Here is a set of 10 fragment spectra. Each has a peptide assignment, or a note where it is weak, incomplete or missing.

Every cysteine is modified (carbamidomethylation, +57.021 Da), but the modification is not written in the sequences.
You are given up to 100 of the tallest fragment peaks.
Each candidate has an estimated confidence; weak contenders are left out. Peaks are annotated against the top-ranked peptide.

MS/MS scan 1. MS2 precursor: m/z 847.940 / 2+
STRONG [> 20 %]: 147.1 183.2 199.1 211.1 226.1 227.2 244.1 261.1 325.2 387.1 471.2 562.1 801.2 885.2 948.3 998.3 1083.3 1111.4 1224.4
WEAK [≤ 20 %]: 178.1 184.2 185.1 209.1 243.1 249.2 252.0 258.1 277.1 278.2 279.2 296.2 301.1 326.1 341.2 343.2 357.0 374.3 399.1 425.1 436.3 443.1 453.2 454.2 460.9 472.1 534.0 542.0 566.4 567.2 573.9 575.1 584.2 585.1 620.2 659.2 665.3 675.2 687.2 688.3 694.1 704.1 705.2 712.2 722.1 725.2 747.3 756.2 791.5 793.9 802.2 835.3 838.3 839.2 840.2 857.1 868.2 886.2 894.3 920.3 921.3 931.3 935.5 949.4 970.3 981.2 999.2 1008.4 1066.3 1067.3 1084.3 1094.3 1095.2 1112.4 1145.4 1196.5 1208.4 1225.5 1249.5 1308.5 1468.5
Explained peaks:
471.2: y4+
261.1: y2+
1111.4: b8+
948.3: b7+
199.1: a2+
1224.4: b9+
227.2: b2+
387.1: b3+
147.1: y1+
801.2: b6+
659.2: a5+
1112.4: b8+ M+1
584.2: y5+
1145.4: y9+
1225.5: b9+ M+1
454.2: y4-NH3+
687.2: b5+
472.1: y4+ M+1
453.2: y4-H2O+
949.4: b7+ M+1
1008.4: y8+
1196.5: a9+
374.3: y3+ or y6++
894.3: y7+
747.3: y6+
802.2: b6+ M+1
1308.5: y10+
209.1: b2-H2O+
1094.3: b8-NH3+
1468.5: y11+
567.2: y5-NH3+
357.0: y3-NH3+
931.3: b7-NH3+
585.1: y5+ M+1
1095.2: b8-NH3+ M+1
Top candidate: IICYHNFYLPLNK
Estimated confidence: confident, 99%
Molecular formula: C81H119N19O19S
Observed mass: 1693.865 Da

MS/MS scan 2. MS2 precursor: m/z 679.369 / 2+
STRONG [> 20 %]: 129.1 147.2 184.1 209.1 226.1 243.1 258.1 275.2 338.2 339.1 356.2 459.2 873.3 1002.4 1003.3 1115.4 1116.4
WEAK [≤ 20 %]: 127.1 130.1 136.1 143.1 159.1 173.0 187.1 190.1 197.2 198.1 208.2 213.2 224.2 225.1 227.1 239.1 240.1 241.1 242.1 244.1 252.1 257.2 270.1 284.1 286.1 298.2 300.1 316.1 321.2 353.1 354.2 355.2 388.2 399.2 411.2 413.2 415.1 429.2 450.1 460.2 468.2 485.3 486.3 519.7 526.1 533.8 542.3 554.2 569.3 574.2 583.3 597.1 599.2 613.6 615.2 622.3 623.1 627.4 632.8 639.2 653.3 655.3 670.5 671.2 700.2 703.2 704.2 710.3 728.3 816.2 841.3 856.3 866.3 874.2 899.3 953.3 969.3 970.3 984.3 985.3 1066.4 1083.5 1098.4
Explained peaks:
129.1: y1-H2O+
873.3: y7+
258.1: y2-NH3+
275.2: y2+
147.2: y1+
257.2: y2-H2O+
388.2: y3+
874.2: y7+ M+1
485.3: b4+
970.3: b8+
670.5: p-H2O++
225.1: b2-NH3+
615.2: y10++
1083.5: b9+
242.1: b2+
710.3: b6-NH3+
468.2: b4-NH3+
224.2: b2-H2O+
Top candidate: QIDKELQN[+0.9840]LQK
Estimated confidence: leaning, 70%
Competing matches: QIDKELQ[+0.9840]NLQK (doubtful, 25%)
Observed mass: 1356.723 Da

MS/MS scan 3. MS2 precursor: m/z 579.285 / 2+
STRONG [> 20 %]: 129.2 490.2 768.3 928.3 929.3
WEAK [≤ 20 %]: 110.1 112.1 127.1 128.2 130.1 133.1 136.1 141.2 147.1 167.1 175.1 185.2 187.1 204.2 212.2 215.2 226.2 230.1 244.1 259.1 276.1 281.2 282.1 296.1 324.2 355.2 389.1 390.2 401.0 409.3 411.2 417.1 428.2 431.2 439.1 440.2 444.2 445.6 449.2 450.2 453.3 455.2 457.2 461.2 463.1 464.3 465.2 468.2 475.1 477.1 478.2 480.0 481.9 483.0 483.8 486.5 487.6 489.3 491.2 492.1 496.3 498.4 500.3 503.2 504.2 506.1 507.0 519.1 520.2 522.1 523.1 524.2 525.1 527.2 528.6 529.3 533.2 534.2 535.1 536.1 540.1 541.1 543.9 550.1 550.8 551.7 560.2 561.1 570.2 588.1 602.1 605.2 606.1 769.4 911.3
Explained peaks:
928.3: y7+
929.3: y7+ M+1
768.3: y6+
490.2: y4+
230.1: b2+
605.2: y5+
175.1: y1+
390.2: b3+
136.1: Y immonium
528.6: y8++
491.2: y4+ M+1
212.2: b2-H2O+
389.1: y3+
276.1: y2+
606.1: y5+ M+1
Top candidate: TKCYDTITR
Estimated confidence: confident, 99%
Molecular formula: C48H80N14O17S
Observed mass: 1156.555 Da

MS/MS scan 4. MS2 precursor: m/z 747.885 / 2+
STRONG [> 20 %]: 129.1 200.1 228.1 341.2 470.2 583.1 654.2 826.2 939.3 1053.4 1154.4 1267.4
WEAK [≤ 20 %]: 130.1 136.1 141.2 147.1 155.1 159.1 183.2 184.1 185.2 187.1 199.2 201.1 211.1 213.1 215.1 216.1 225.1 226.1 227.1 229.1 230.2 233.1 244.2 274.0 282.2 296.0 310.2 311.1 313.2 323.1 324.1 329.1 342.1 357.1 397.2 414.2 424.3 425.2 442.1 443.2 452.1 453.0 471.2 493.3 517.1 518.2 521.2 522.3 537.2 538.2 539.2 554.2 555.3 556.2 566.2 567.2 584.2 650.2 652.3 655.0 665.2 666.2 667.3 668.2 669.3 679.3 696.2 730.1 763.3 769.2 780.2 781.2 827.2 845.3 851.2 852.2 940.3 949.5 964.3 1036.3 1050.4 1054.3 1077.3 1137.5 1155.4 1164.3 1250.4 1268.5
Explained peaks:
200.1: a2+
826.2: y7+
1154.4: y10+
228.1: b2+
470.2: y3+ or y8++
1053.4: y9+
341.2: b3+
654.2: y5+
1267.4: y11+
939.3: y8+
583.1: y4+
310.2: y2+
1155.4: y10+ M+1
827.2: y7+ M+1
136.1: Y immonium
769.2: y6+
323.1: b3-H2O+
1268.5: y11+ M+1
424.3: b4-H2O+
147.1: y1+
669.3: b6+
442.1: b4+
652.3: b6-NH3+
313.2: a3+
1054.3: y9+ M+1
556.2: b5+
1137.5: y10-NH3+
566.2: y4-NH3+
453.0: y3-NH3+
1036.3: y9-NH3+
940.3: y8+ M+1
584.2: y4+ M+1
414.2: a4+
452.1: y3-H2O+
Top candidate: NLLTNIGDALCYK
Estimated confidence: confident, 99%
Molecular formula: C65H107N17O21S
Observed mass: 1493.755 Da

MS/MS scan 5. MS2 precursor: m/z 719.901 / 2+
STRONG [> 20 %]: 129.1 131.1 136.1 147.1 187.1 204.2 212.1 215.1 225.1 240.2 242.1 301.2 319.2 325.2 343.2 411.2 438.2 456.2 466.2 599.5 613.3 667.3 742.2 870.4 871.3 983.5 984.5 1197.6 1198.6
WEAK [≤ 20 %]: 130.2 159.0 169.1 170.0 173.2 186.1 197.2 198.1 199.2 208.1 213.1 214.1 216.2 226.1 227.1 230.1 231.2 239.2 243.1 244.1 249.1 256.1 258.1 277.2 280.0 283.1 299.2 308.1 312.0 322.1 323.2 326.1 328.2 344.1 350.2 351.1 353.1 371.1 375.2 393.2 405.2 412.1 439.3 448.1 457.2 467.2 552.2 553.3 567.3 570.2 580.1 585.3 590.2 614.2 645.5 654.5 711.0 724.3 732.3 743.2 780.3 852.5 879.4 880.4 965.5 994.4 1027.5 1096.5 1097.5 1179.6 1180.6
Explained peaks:
242.1: b2+
204.2: y2+
319.2: y3+
129.1: y1-H2O+
343.2: b3+
325.2: b3-H2O+
870.4: y7+
1197.6: y10+
983.5: y8+
742.2: y6+
187.1: y2-NH3+
225.1: b2-NH3+
1198.6: y10+ M+1
466.2: y4+
613.3: y5+
438.2: b4-H2O+
456.2: b4+
871.3: y7+ M+1
147.1: y1+
984.5: y8+ M+1
599.5: y10++
1096.5: y9+
724.3: y6-H2O+
743.2: y6+ M+1
1097.5: y9+ M+1
965.5: y8-H2O+
214.1: a2+
1179.6: y10-H2O+
614.2: y5+ M+1
467.2: y4+ M+1
711.0: p-H2O++
457.2: b4+ M+1
Top candidate: IQTLIKEFFN[+0.9840]GK
Estimated confidence: confident, 99%
Molecular formula: C68H107N15O19
Observed mass: 1437.787 Da

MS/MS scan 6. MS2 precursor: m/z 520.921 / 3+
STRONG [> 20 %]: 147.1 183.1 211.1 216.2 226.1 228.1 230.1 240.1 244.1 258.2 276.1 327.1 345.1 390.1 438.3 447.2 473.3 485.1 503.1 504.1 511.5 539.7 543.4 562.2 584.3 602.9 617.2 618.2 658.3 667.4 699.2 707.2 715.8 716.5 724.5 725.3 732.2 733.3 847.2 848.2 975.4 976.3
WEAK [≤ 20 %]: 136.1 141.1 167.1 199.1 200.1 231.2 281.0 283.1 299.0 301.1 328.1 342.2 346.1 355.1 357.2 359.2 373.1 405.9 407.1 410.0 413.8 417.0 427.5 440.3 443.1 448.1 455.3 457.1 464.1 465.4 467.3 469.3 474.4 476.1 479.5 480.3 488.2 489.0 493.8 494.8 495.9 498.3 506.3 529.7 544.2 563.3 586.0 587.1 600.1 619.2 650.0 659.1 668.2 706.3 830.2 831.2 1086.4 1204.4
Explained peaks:
724.5: y12++
617.2: y5+
847.2: y7+
503.1: y4+
732.2: y6+
602.9: y10++
390.1: y3+
228.1: b2+
147.1: y1+
667.4: y11++
975.4: y8+
848.2: y7+ M+1
976.3: y8+ M+1
733.3: y6+ M+1
276.1: y2+
618.2: y5+ M+1
504.1: y4+ M+1
488.2: y8++
200.1: a2+
373.1: y3-NH3+
529.7: b9++
357.2: b3+
1204.4: y10+
Top candidate: INETQKDN[+0.9840]NINEK
Estimated confidence: tentative, 60%
Competing matches: INETQKDNN[+0.9840]INEK (tentative, 40%)
Observed mass: 1559.741 Da

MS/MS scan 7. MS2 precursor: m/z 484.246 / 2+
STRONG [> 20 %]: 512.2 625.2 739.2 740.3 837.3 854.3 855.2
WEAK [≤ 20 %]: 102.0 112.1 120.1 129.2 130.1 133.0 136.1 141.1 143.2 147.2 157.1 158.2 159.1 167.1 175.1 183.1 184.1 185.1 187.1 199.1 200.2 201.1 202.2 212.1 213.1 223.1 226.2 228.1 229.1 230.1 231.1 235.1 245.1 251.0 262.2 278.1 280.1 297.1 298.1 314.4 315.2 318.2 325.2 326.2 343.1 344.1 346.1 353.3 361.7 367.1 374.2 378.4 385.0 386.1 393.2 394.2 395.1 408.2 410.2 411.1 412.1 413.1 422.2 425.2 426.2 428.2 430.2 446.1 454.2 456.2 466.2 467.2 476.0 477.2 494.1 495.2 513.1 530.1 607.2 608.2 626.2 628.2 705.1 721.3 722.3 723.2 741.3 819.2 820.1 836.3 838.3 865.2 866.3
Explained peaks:
854.3: y7+
739.2: y6+
512.2: y4+
855.2: y7+ M+1
625.2: y5+
837.3: y7-NH3+
740.3: y6+ M+1
229.1: b2+
425.2: y3+
343.1: b3+
201.1: a2+
513.1: y4+ M+1
175.1: y1+
136.1: Y immonium
722.3: y6-NH3+
262.2: y2+
626.2: y5+ M+1
245.1: y2-NH3+
838.3: y7-NH3+ M+1
408.2: y3-NH3+
315.2: a3+
325.2: b3-H2O+
157.1: y1-H2O+
495.2: y4-NH3+
426.2: y3+ M+1
607.2: y5-H2O+
723.2: y6-NH3+ M+1
212.1: b2-NH3+
456.2: b4+
Top candidate: IN[+0.9840]NLSYSR
Estimated confidence: fairly confident, 95%
Molecular formula: C41H66N12O15
Observed mass: 966.477 Da

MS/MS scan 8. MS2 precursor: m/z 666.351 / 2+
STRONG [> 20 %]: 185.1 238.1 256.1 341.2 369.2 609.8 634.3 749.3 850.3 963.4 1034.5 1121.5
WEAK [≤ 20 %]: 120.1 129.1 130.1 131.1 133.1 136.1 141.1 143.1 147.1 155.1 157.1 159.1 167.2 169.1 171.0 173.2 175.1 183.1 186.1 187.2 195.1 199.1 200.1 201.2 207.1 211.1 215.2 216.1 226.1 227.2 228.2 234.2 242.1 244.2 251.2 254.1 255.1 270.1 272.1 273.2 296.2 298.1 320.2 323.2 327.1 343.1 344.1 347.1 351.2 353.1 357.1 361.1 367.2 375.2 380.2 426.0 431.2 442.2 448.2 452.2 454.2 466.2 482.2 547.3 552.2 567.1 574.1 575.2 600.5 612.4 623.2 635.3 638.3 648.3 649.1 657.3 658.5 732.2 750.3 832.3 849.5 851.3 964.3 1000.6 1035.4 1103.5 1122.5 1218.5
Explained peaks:
850.3: y7+
1121.5: y10+
634.3: y5+
749.3: y6+
963.4: y8+
609.8: y11++
1034.5: y9+
341.2: a4+
369.2: b4+
183.1: a2+
1218.5: y11+
851.3: y7+ M+1
157.1: y1-H2O+
175.1: y1+
159.1: W immonium
1122.5: y10+ M+1
211.1: b2+
298.1: b3+
454.2: a5+
351.2: b4-H2O+
448.2: y3+
635.3: y5+ M+1
750.3: y6+ M+1
344.1: y2-NH3+
1035.4: y9+ M+1
482.2: b5+
964.3: y8+ M+1
832.3: y7-H2O+
431.2: y3-NH3+
1103.5: y10-H2O+
361.1: y2+
547.3: y4+
343.1: y2-H2O+
270.1: a3+
Top candidate: IPSAITN[+0.9840]SVSWR
Estimated confidence: confident, 99%
Molecular formula: C59H94N16O19
Observed mass: 1330.687 Da

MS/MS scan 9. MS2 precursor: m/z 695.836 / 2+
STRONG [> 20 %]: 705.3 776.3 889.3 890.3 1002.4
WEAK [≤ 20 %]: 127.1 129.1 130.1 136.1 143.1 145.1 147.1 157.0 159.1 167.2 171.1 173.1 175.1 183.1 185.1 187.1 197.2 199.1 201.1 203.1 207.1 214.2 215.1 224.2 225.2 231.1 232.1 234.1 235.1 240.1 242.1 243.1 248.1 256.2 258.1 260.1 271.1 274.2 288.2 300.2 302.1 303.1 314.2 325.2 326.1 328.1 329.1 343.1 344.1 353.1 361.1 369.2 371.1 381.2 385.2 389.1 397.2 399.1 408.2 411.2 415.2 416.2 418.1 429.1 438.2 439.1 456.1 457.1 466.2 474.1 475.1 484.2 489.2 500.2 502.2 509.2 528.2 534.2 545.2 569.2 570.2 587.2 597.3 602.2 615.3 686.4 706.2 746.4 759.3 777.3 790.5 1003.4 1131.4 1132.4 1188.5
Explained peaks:
776.3: y6+
889.3: y7+
1002.4: y8+
705.3: y5+
890.3: y7+ M+1
777.3: y6+ M+1
371.1: b4-H2O+
175.1: y1+
474.1: a5+
389.1: b4+
484.2: b5-H2O+
1003.4: y8+ M+1
1131.4: y9+
1188.5: y10+
361.1: a4+
545.2: y4+
416.2: y3+
260.1: b3+
502.2: b5+
242.1: b3-H2O+
203.1: b2+
706.2: y5+ M+1
232.1: a3+
271.1: y2-NH3+
288.2: y2+
587.2: a6+
185.1: b2-H2O+
597.3: b6-H2O+
157.0: y1-H2O+
686.4: b7+
528.2: y4-NH3+
759.3: y6-NH3+
1132.4: y9+ M+1
615.3: b6+
Top candidate: SN[+0.9840]GELLACEQIR
Estimated confidence: confident, 99%
Molecular formula: C56H95N17O22S
Observed mass: 1389.657 Da

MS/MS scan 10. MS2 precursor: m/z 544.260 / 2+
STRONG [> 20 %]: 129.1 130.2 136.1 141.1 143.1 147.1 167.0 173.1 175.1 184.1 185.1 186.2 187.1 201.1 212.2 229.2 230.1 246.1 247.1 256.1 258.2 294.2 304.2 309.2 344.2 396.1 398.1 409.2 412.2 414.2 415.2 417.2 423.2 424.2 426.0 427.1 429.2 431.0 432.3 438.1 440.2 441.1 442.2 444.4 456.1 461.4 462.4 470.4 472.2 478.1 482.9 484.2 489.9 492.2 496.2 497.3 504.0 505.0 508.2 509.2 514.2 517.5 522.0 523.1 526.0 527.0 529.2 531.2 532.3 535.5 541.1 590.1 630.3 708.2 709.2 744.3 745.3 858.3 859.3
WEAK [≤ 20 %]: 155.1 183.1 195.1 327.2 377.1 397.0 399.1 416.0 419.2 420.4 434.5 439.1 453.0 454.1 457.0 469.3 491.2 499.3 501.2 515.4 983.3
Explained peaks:
531.2: y4+
744.3: y6+
175.1: y1+
417.2: y3+
859.3: y7+
630.3: y5+
304.2: y2+
532.3: y4+ M+1
201.1: a2+
514.2: y4-NH3+
229.2: b2+
441.1: b4-NH3+
344.2: b3+
745.3: y6+ M+1
Top candidate: NNN[+0.9840]NVNIER
Estimated confidence: fairly confident, 90%
Molecular formula: C42H70N16O18
Observed mass: 1086.505 Da

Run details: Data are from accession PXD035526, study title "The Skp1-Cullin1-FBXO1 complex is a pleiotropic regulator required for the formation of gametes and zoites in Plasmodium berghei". Sample origin: Plasmodium berghei anka. Fragment masses are of low resolution, good to about 0.5 m/z.